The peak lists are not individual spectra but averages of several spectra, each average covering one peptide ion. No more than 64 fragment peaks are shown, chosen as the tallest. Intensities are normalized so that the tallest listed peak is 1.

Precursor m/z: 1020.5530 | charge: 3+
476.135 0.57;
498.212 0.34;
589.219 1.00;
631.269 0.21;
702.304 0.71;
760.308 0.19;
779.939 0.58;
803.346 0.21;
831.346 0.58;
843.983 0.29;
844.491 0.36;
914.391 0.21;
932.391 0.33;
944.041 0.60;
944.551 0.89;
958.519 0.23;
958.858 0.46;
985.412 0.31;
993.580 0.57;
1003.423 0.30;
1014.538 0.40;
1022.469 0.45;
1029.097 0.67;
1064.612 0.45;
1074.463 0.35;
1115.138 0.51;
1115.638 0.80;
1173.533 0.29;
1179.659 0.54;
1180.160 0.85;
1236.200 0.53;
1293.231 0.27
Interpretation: ADEC(cam)LLETAAVSIKPSGGGPEHLAILAVLK
Certainty: 0.90
Could also be: none
Molecular formula: C135H227N35O43S | Theoretical neutral mass: 3058.6373 Da | Intensity explained: 90% | Stretches of unproven order: A1-D2, E3-C4, S12-I13, P15-K30
Peak identities:
| m/z | ion |
|---|---|
| 476.135 | b4 |
| 589.219 | b5 |
| 702.304 | b6 |
| 779.939 | y16 2+ |
| 803.346 | a7 |
| 831.346 | b7 |
| 843.983 | y17 2+ |
| 844.491 | y17 2+ 13C |
| 914.391 | b8-H2O |
| 932.391 | b8 |
| 944.041 | y19 2+ |
| 944.551 | y19 2+ 13C |
| 958.519 | y28 3+ |
| 958.858 | y28 3+ 13C |
| 985.412 | b9-H2O |
| 993.580 | y20 2+ |
| 1003.423 | b9 |
| 1014.538 | parent-H2O 3+ |
| 1029.097 | y21 2+ |
| 1064.612 | y22 2+ |
| 1074.463 | b10 |
| 1115.138 | y23 2+ |
| 1115.638 | y23 2+ 13C |
| 1173.533 | b11 |
| 1179.659 | y24 2+ |
| 1180.160 | y24 2+ 13C |
| 1236.200 | y25 2+ |

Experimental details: This sample is of Zea mays origin. Note that fragmentation was by CID.